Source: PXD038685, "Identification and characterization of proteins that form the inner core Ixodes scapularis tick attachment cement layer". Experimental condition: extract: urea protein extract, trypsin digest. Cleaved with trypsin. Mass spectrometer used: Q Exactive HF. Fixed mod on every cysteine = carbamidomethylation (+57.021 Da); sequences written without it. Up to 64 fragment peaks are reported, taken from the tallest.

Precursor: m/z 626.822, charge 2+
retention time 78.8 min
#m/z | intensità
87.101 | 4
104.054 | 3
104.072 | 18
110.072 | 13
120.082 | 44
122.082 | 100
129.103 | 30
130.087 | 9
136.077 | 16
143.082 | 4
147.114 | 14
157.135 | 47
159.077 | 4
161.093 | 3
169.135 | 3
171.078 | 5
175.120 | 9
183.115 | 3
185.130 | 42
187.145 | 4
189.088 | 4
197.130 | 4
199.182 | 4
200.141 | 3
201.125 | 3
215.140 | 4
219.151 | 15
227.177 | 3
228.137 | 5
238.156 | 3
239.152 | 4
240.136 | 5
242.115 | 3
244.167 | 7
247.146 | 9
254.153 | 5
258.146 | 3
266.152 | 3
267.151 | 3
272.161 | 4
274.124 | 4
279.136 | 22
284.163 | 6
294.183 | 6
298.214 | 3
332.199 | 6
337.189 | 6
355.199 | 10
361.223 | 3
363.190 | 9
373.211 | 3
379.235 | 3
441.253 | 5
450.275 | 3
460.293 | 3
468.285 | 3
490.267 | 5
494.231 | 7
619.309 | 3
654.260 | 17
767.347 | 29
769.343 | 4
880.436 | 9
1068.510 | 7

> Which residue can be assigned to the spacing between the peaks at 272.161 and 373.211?
A difference of 101.050 is observed; it matches threonine (T), residue mass 101.048.

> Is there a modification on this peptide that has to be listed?
Nope.

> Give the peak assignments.
immonium M 104.05; y1-H2O 129.10; y1-NH3 130.09; y1 147.11; a2 157.14; b2 185.13; a3 244.17; b3-H2O 254.15; y2-H2O 258.15; b3 272.16; b4-H2O 355.20; y3 363.19; b4 373.21; b5-H2O 468.29; y4 494.23; y5 654.26; y6 767.35; y7 880.44; y9 1068.51

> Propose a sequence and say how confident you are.
LASTILCMSEK (99%)

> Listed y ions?
y1, y3, y4, y5, y6, y7 and y9.

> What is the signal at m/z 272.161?
m/z 272.161 = b3; the first 3 residues (LAS), charge 1+.

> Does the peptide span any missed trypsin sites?
None present.